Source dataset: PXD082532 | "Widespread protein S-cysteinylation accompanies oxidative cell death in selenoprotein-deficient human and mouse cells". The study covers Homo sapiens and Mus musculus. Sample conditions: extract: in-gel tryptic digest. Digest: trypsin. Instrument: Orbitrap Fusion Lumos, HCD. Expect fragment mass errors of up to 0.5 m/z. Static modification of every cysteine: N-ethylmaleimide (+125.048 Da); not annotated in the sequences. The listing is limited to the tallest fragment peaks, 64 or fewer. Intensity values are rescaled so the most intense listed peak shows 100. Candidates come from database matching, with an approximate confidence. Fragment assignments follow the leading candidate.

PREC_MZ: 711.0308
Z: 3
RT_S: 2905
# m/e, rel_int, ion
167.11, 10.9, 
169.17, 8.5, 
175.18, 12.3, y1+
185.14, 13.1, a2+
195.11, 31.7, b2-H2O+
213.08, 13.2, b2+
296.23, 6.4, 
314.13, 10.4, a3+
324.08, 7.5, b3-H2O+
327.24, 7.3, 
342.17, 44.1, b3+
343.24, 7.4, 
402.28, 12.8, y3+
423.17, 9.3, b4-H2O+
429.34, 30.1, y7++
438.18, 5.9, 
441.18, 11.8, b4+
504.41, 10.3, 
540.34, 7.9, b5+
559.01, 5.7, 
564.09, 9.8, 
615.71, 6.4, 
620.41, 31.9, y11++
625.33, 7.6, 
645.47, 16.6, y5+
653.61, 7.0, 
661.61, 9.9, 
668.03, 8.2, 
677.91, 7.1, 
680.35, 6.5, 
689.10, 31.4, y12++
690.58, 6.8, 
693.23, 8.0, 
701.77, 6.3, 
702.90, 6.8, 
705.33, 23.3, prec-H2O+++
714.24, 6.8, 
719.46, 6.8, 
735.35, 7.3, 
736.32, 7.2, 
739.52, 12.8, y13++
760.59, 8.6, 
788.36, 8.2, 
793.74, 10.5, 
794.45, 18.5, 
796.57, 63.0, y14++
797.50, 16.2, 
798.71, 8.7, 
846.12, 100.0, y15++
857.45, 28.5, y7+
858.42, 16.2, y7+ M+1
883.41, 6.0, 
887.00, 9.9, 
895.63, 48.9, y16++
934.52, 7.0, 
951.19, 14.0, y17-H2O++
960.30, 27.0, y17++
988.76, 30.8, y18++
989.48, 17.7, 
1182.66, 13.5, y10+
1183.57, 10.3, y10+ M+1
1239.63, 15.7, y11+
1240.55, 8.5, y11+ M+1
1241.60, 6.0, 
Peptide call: [Acetyl]-LGEVVNTHGPVEPDKDNIR (prob. 80%) / none of these (prob. 20%)